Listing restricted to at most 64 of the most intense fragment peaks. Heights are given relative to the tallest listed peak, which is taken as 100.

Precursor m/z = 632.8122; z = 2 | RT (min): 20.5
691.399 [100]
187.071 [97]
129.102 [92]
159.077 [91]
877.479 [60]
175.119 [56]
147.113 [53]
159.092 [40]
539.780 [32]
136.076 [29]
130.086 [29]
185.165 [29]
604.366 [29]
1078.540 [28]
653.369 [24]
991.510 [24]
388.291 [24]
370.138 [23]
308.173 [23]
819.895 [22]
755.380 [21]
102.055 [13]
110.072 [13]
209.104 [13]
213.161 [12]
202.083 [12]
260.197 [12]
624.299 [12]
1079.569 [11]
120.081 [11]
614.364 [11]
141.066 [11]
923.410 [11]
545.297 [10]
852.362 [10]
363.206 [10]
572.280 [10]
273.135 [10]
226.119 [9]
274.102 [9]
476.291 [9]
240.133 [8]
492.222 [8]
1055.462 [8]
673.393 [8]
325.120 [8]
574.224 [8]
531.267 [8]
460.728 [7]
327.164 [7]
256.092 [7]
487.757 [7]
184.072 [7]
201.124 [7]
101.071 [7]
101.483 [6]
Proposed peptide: DASNWSTDKLK
Confidence: confident, 99%
Chemical formula: C54H85N15O20; Precursor mass error: +0.3 ppm; Bond coverage: 8 of 10; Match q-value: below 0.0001; Species: Homo sapiens; Precursor neutral mass: 1263.610 Da; Residues the ladder does not order: D1-A2, T7-D8
Ion assignments:
147.11 → y1
260.20 → y2
388.29 → y3
604.37 → y5
691.40 → y6
877.48 → y7
991.51 → y8
1078.54 → y9
539.78 → y9^2+
187.07 → b2
274.10 → b3
574.22 → b5
129.10 → y1-H2O
130.09 → y1-NH3
673.39 → y6-H2O
487.76 → y8-NH3^2+
531.27 → y9-NH3^2+
256.09 → b3-H2O
370.14 → b4-H2O
159.08 → a2
624.30 → prec-NH3^2+
184.07 → internal-SN-H2O
202.08 → internal-SN
159.09 → W immonium

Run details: The sample originates from Homo sapiens. Cleavage enzyme: trypsin. Measurements were performed with Q Exactive as the instrument.